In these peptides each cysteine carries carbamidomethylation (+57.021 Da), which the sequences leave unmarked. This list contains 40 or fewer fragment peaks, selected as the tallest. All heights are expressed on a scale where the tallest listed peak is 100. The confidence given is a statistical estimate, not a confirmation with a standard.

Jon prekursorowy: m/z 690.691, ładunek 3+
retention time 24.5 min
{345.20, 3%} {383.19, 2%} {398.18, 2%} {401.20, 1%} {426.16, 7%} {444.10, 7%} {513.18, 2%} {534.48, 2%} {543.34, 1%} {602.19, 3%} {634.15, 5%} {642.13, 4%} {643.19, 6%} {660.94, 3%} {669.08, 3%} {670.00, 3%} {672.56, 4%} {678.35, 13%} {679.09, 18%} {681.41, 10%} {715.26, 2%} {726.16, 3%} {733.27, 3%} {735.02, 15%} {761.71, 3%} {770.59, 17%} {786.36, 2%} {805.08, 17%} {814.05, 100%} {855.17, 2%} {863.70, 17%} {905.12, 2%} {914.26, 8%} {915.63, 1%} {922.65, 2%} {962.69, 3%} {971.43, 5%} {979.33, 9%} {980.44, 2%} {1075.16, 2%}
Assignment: AGDTVSAIAQAHNTSVSAIEK [almost certain, 99%]
Elemental formula: C86H144N26O33
Theoretical neutral mass: 2069.0389 Da
Taxon: Lactiplantibacillus plantarum
Order not fixed by the main ion series: A1-G2, D3-T4, A11-T14, S15-K21
Ion assignments:
| m/z | ion |
|---|---|
| 814.05 | y16++ |
| 863.70 | y17++ |
| 770.59 | y15++ |
| 735.02 | y14++ |
| 678.35 | y13++ |
| 914.26 | b10+ |
| 444.10 | b5+ |
| 426.16 | b5-H2O+ |
| 971.43 | y19++ |
| 733.27 | y7+ |
| 345.20 | b4+ |
| 602.19 | b7+ |
| 786.36 | b9+ |

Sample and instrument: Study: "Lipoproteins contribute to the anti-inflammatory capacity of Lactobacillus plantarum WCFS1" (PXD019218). The sample was prepared from Lactiplantibacillus plantarum WCFS1. Lactobacillus plantarum WCFS1 wild type and its lgt (prolipoprotein diacylglyceryl transferase) deletion mutant were compared by proteomics of culture supernatant proteins. The aim was to see how loss of lipoprotein acylation changes the secreted proteins, including release of lipoproteins. Sample details: strain: WCFS1; material: culture supernatant proteins; medium: chemically defined medium; extract: TCA precipitation, SDS-PAGE gel slices; genotype: wild type; fraction: gel slice 1. Proteins were subjected to digestion with trypsin. Setup: LTQ Orbitrap, CID. Fragment m/z values are accurate only to about 0.5.